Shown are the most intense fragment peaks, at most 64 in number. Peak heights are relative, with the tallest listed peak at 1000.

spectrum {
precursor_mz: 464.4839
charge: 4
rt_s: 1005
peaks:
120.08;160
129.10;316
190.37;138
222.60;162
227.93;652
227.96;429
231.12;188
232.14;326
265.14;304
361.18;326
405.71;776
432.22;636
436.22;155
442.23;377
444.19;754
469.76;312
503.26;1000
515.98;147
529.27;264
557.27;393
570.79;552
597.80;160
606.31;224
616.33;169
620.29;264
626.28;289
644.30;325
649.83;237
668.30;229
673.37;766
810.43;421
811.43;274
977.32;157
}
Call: DGRDISASDKHGLAAEGR
Confidence: almost certain, 99%
Modified residues: none | Formula: C74H123N27O29 | Intensity explained: 68% | Backbone bonds with an ion: 12 of 17 | Precursor neutral mass: 1853.906 Da
Fragment annotation: b4²⁺ 222.60 | y2 232.14 | y3 361.18 | y8²⁺ 405.71 | y4 432.22 | b4 444.19 | y9²⁺ 469.76 | y5 503.26 | b5 557.27 | y11²⁺ 570.79 | y12-NH3²⁺ 597.80 | y12²⁺ 606.31 | y6 616.33 | b12²⁺ 620.29 | b6-H2O 626.28 | b6 644.30 | y13²⁺ 649.83 | y7 673.37 | y8 810.43

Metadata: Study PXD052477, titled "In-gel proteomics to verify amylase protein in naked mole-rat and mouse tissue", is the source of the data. Species listed for the study: Mus musculus and Heterocephalus glaber. Sample conditions: extract: in-gel tryptic digest. Proteins were digested with trypsin. Recorded with HCD fragmentation (instrument: Orbitrap Exploris 480).